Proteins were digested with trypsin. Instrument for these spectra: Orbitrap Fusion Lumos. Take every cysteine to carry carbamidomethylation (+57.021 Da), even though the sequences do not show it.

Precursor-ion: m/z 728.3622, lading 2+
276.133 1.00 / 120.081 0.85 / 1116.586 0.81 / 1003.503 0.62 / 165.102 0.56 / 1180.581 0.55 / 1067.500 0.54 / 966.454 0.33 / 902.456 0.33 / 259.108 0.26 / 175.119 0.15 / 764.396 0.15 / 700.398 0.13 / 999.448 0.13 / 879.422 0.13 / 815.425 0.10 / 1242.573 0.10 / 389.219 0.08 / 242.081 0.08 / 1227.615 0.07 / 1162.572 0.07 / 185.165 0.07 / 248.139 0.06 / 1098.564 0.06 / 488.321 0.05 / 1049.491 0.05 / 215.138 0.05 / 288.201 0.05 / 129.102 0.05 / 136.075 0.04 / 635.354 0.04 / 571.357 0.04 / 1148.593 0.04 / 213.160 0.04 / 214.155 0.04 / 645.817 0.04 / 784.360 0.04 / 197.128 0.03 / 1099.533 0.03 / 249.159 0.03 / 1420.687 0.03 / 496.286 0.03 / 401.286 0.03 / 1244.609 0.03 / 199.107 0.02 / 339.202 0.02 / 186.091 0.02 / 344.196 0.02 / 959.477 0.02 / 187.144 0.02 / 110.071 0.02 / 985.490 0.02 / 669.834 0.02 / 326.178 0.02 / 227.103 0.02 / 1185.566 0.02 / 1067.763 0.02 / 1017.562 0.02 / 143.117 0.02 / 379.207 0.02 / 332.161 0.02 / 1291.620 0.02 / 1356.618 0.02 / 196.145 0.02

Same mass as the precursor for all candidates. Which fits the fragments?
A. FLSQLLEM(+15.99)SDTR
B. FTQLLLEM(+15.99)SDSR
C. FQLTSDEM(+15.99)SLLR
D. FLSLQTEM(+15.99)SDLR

Best fit: C
The number of matched b and y ions is 1 for A, 2 for B, 12 for C and 3 for D.

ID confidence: 99%
Ions assigned:
276.133	b2
120.081	immonium F
1116.586	y10-CH4SO
1003.503	y9-CH4SO
1180.581	y10
1067.500	y9
966.454	y8
902.456	y8-CH4SO
259.108	b2-NH3
175.119	y1
764.396	y6
700.398	y6-CH4SO
879.422	y7
815.425	y7-CH4SO
389.219	b3
1162.572	y10-H2O
248.139	a2
488.321	y4
1049.491	y9-H2O
215.138	internal LT
288.201	y2
635.354	y5
571.357	y5-CH4SO
645.817	y11-H2O^2
197.128	internal LT-H2O
401.286	y3
187.144	internal LT-CO
1291.620	y11-NH3